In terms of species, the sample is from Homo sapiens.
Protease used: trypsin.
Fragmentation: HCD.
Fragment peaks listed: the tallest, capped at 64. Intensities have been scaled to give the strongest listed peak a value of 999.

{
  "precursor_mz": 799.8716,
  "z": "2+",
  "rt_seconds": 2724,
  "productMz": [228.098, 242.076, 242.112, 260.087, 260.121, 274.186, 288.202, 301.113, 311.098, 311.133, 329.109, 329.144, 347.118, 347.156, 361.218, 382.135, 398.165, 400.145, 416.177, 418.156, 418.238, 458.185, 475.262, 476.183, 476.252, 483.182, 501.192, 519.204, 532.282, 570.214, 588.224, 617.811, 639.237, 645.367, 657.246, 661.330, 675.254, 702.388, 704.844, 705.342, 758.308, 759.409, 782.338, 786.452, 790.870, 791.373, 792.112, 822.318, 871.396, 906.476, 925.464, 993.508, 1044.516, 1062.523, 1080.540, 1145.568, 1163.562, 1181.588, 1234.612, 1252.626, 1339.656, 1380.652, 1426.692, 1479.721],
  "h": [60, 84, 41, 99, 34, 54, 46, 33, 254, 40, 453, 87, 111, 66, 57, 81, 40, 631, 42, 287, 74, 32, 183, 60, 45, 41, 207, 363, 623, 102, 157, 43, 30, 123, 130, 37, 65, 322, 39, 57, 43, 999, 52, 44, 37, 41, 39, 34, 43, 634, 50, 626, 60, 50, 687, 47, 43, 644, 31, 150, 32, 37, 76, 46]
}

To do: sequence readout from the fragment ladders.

Precursor record: m/z 799.8716 | charge 2+ | neutral mass 1597.729 Da.

y series, C-terminal end first, starting from the mass of water plus a proton (19.018):
y2 274.186: +255.168 = possibly R + V (order not shown)
y3 361.218: +87.032 = S
y4 418.238: +57.020 = G
y5 475.262: +57.024 = G
y6 532.282: +57.020 = G
y7 645.367: +113.085 = L/I
y8 702.388: +57.021 = G
y9 759.409: +57.021 = G
y10 906.476: +147.067 = F
y11 993.508: +87.032 = S
y12 1080.540: +87.032 = S
y13 1181.588: +101.048 = T
y14 1252.626: +71.038 = A
y15 1339.656: +87.030 = S
y16 1426.692: +87.036 = S
Subtract the last y ion from the whole peptide (MH+): 172.04 = possibly D + G (order not shown)

Start at 1.007 (a proton) and follow the b series from the N-terminus:
b2 260.087: +259.080 = possibly C(+57.02) + V, or M + Q (order not shown)
b3 347.118: +87.031 = S
b4 418.156: +71.038 = A
b5 519.204: +101.048 = T

The steps fix [172.04]SSATSSFGGLGGGS[255.168], where a mass stands for residues that they leave open. L is written for L/I.

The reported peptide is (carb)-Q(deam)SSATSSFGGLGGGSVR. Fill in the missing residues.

Gap 172.04 -> (carb)-Q(deam) (172.048)
Gap 255.168 -> VR (255.170)
Peptide mass: 1597.733 Da (calculated).

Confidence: 0.99
Ions assigned:
242.076 → b2-H2O+
260.087 → b2+
274.186 → y2+
329.109 → b3-H2O+
347.118 → b3+
347.156 → SSAT internal
361.218 → y3+
400.145 → b4-H2O+
418.156 → b4+
418.238 → y4+
475.262 → y5+
501.192 → b5-H2O+
519.204 → b5+
532.282 → y6+
588.224 → b6-H2O+
617.811 → y14-H2O++
645.367 → y7+
661.330 → y15-H2O++
675.254 → b7-H2O+
702.388 → y8+
704.844 → y16-H2O++
705.342 → y16-H2O++ M+1
759.409 → y9+
790.870 → parent-H2O++
791.373 → parent-H2O++ M+1
822.318 → b8-H2O+
906.476 → y10+
993.508 → y11+
1062.523 → y12-H2O+
1080.540 → y12+
1181.588 → y13+
1234.612 → y14-H2O+
1252.626 → y14+
1339.656 → y15+
1426.692 → y16+